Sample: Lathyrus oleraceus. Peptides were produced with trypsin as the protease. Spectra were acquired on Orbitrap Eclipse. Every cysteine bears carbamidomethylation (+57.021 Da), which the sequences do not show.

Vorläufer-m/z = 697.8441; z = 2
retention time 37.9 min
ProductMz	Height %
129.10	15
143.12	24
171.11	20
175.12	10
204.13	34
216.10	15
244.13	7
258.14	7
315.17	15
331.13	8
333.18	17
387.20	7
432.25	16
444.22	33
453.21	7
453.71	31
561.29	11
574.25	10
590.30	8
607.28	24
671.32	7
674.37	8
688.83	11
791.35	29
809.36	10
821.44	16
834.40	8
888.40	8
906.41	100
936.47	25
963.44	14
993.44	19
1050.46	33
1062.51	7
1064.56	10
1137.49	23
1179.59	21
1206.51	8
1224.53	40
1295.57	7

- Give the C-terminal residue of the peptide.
  Lysine, written K.

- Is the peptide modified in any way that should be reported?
  No, none to report.

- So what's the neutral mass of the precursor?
  1393.674 Da, found by subtracting 1.00728 from the m/z and multiplying the difference by 2.

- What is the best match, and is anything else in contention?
  SQDKDFLEVEGK
Assignment confidence: 0.99

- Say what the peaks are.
  y1-H2O 129.10, y2 204.13, b2 216.10, y3-H2O 315.17, b3 331.13, y3 333.18, y4 432.25, y5 561.29, b5 574.25, y10 2+ 590.30, y6 674.37, y7 821.44, b7 834.40, y8 936.47, b8 963.44, b9 1062.51, y9 1064.56, y10 1179.59

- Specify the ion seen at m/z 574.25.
  The signal at m/z 574.25 corresponds to b5, namely the first 5 residues (SQDKD), charge 1+.

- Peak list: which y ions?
  y2, y3, y4, y5, y6, y7, y8, y9 and y10.